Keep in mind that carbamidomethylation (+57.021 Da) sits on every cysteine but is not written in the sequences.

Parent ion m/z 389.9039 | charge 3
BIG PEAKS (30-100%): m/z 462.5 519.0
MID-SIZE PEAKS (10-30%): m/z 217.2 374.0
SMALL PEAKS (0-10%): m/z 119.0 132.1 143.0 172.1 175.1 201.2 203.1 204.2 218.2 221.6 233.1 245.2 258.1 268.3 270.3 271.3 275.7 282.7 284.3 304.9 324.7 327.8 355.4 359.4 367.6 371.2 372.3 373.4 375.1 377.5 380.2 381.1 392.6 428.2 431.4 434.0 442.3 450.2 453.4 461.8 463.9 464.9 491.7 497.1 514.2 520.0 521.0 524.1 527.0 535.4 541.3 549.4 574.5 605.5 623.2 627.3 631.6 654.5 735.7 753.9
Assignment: MIGLVLVTHGK
Match confidence: 99%
Other candidates: nothing close
Formula: C53H94N14O13S; Theoretical neutral mass: 1166.6846 Da; Precursor mass error: +4.5 ppm; Matched intensity: 59%; Bond coverage: 7 of 10; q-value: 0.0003
Ions assigned: [(442.3, "y4"), (541.3, "y5"), (271.3, "y5 2+"), (654.5, "y6"), (327.8, "y6 2+"), (377.5, "y7 2+"), (434.0, "y8 2+"), (462.5, "y9 2+"), (519.0, "y10 2+"), (245.2, "b2"), (514.2, "b5"), (627.3, "b6"), (217.2, "a2")]

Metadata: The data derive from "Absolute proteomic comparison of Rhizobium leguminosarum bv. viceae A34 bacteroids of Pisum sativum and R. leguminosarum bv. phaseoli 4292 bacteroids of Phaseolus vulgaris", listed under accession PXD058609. Sample details: material: root nodule bacteroids. Digestion: trypsin. The spectra come from LTQ Orbitrap, and fragmentation was by CID. MS2 resolution: low (0.5 m/z tolerance).